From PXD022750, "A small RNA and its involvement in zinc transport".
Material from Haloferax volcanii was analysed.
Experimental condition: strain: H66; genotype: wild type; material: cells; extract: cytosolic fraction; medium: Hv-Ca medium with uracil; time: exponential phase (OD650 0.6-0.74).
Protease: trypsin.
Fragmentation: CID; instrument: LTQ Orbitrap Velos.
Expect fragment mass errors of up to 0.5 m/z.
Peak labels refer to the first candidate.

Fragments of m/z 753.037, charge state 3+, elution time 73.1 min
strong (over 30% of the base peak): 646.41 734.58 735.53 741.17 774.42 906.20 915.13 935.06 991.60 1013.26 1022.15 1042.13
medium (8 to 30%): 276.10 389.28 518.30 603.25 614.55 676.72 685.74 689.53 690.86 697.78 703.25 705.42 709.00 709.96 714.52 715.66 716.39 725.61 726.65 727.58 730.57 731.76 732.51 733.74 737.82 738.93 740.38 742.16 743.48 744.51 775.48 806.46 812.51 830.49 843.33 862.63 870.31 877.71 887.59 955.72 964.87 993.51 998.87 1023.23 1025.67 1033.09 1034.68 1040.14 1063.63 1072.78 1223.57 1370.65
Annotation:
- y2, 276.10
- y3, 389.28
- y4, 518.30
- y5, 646.41
- y6, 774.42
- y7, 887.59
- y8, 1034.68
- y11^2, 714.52
- y16^2, 915.13
- y17^2, 964.87
- y18^2, 1022.15
- y19^2, 1072.78
- b9, 830.49
- b10, 993.51
- b12, 1223.57
- b13, 1370.65
- b15^2, 806.46
- b17^2, 935.06
- b18^2, 991.60
- b19^2, 1042.13
- y11-H2O^2, 705.42
- y16-H2O^2, 906.20
- y17-H2O^2, 955.72
- y18-H2O^2, 1013.26
- b9-H2O, 812.51
- b19-H2O^2, 1033.09
- y6 isotope, 775.48
Peptide: ITDVGSDAAYTEFIQQELTR - 0.99
Calculated mass: 2256.0910 Da
Explained intensity: 53%
Cleavages seen: 14 of 19
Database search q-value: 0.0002
Species: Haloferax volcanii
Measured neutral mass: 2256.089 Da
Order taken from the database: G5-A9, T11-E12